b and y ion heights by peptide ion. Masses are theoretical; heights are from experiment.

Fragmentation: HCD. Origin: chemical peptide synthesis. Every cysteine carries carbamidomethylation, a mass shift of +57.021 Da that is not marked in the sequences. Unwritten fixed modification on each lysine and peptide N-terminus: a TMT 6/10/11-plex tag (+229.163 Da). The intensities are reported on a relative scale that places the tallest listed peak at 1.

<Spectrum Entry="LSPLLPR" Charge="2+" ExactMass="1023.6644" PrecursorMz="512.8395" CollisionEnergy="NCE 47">
<mz_values>175.119 272.172 343.254 385.256 430.286 498.340 527.339 595.393 640.423 682.425 753.507</mz_values>
<intensity_values>0.39 0.46 0.43 0.08 1.00 0.04 0.08 0.15 0.40 0.11 0.04</intensity_values>
<ann>"y1" "y2" "b1" "y3" "b2" "y4" "b3" "y5" "b4" "y6" "b5"</ann>
</Spectrum>

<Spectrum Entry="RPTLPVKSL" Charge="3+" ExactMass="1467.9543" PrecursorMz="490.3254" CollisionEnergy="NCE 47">
<mz_values>132.102 193.639 219.134 242.166 292.690 349.232 386.271 386.760 397.758 447.292 483.324 542.352 576.392 584.372 675.460 697.456 772.513 794.509 885.597 893.577 1083.698</mz_values>
<intensity_values>0.27 0.39 0.25 0.15 0.61 0.27 1.00 0.08 0.96 0.16 0.06 0.05 0.85 0.16 0.29 0.22 0.48 0.06 0.03 0.16 0.04</intensity_values>
<ann>"y1" "b1^2" "y2" "b2^2" "b3^2" "b4^2" "b1" "y5^2" "b5^2" "b6^2" "b2" "y8^2" "y3" "b3" "y4" "b4" "y5" "b5" "y6" "b6" "y8"</ann>
</Spectrum>

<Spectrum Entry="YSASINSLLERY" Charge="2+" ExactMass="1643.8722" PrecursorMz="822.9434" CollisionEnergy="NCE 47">
<mz_values>182.081 338.182 393.234 467.225 480.266 551.303 580.309 638.335 693.393 732.406 751.419 780.425 865.462 894.468 952.494 1007.552 1065.578 1094.584 1165.621 1252.653 1307.704</mz_values>
<intensity_values>0.07 0.35 0.41 0.06 0.42 0.44 0.05 1.00 0.03 0.02 0.33 0.04 0.33 0.03 0.18 0.03 0.03 0.02 0.03 0.08 0.03</intensity_values>
<ann>"y1" "y2" "b1" "y3" "b2" "b3" "y4" "b4" "y5" "b11^2" "b5" "y6" "b6" "y7" "b7" "y8" "b8" "y9" "y10" "y11" "b10"</ann>
</Spectrum>

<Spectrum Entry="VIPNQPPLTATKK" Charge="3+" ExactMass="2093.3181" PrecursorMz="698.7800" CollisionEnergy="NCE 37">
<mz_values>329.239 367.270 376.276 417.794 442.323 453.313 503.837 560.379 608.905 653.418 657.431 721.461 733.534 778.482 781.477 827.009 834.581 860.032 883.551 905.618 1006.666 1119.750 1216.803 1313.856 1653.010</mz_values>
<intensity_values>0.77 0.01 0.17 0.04 0.98 0.05 0.07 0.03 0.24 0.22 1.00 0.03 0.07 0.02 0.38 0.35 0.12 0.02 0.06 0.15 0.17 0.05 0.27 0.29 0.01</intensity_values>
<ann>"b1" "y2^2" "y1" "y3^2" "b2" "y4^2" "y5^2" "y6^2" "y7^2" "b4" "y8^2" "y9^2" "y2" "y10^2" "b5" "y11^2" "y3" "b12^2" "y12^2" "y4" "y5" "y6" "y7" "y8" "y11"</ann>
</Spectrum>

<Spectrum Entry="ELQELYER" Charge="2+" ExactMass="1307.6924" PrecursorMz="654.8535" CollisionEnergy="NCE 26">
<mz_values>175.119 304.162 359.213 467.225 472.297 580.309 600.355 709.352 729.398 837.410 842.482 950.494 1005.545 1134.588</mz_values>
<intensity_values>1.00 0.07 0.39 0.07 0.20 0.52 0.21 0.07 0.91 0.18 0.68 0.38 0.49 0.80</intensity_values>
<ann>"y1" "y2" "b1" "y3" "b2" "y4" "b3" "y5" "b4" "y6" "b5" "y7" "b6" "b7"</ann>
</Spectrum>

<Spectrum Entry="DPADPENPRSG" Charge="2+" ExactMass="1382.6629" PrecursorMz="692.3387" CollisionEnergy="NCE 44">
<mz_values>163.071 319.172 345.197 416.225 442.250 513.287 530.268 628.314 659.311 725.367 756.363 854.409 968.452 1039.480</mz_values>
<intensity_values>0.01 0.02 0.84 0.26 0.05 0.06 0.19 0.58 0.01 0.01 1.00 0.04 0.02 0.12</intensity_values>
<ann>"y2" "y3" "b1" "y4" "b2" "b3" "y5" "b4" "y6" "b5" "y7" "b6" "b7" "y10"</ann>
</Spectrum>

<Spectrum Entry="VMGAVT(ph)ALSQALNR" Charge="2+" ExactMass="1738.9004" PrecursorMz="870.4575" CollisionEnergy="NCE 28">
<mz_values>175.119 289.162 329.239 402.246 460.279 473.283 517.301 588.338 601.342 687.406 688.374 801.458 872.495 1052.541 1152.577 1280.636 1411.676</mz_values>
<intensity_values>0.19 0.13 0.67 0.10 0.34 0.15 0.14 0.24 0.12 0.31 0.36 0.23 1.00 0.18 0.04 0.09 0.14</intensity_values>
<ann>"y1" "y2" "b1" "y3" "b2" "y4" "b3" "b4" "y5" "b5" "y6" "y7" "y8" "b8" "y10" "y12" "y13"</ann>
</Spectrum>

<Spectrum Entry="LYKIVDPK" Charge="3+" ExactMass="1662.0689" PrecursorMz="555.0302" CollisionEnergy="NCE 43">
<mz_values>343.254 376.276 432.291 473.328 488.833 506.318 538.368 579.387 588.355 595.881 660.918 687.424 800.508 863.576 976.660 1190.755</mz_values>
<intensity_values>0.13 0.11 0.13 1.00 0.09 0.07 0.06 0.02 0.03 0.33 0.03 0.02 0.01 0.02 0.01 0.03</intensity_values>
<ann>"b1" "y1" "b3^2" "y2" "b4^2" "b2" "b5^2" "y6^2" "y3" "b6^2" "y7^2" "y4" "y5" "b3" "b4" "b6"</ann>
</Spectrum>